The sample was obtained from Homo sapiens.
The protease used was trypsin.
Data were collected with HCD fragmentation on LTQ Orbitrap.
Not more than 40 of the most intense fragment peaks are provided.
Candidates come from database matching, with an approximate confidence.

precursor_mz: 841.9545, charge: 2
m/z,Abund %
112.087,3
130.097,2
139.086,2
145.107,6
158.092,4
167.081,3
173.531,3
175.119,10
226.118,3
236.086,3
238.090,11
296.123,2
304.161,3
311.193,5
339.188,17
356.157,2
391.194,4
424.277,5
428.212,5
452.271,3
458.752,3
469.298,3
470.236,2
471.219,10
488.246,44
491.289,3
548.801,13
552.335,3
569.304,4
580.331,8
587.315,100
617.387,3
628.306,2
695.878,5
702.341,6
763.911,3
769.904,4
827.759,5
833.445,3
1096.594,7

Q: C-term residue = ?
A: Residue: arginine (R).

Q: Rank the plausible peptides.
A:
  (itraq4)-H(cam)IQK(itraq4)EDVPSER, probability 90%

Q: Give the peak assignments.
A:
y_5	587.315
y_4	488.246
b_1	339.188
b_6++	548.801
y_1	175.119
y_4-NH3	471.219
b_3	580.331
b_6	1096.594
y_6	702.341
a_2	424.277
a_1	311.193
y_3	391.194
y_5-H2O	569.304
y_1-NH3	158.092
immonium R-NH3	112.087
b_2	452.271
b_5++	491.289
a_3	552.335
precursor-NH3++	833.445
y_2	304.161
y_4-H2O	470.236

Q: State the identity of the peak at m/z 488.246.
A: The ion at m/z 488.246 is y_4, corresponding to the last 4 residues (PSER), charge 1+.

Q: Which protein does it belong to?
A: Alpha-S1-casein (CSN1S1, P02662, Bos taurus), residues 95 to 105.

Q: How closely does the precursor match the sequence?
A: Theoretical m/z 841.9568; mass error -2.8 ppm.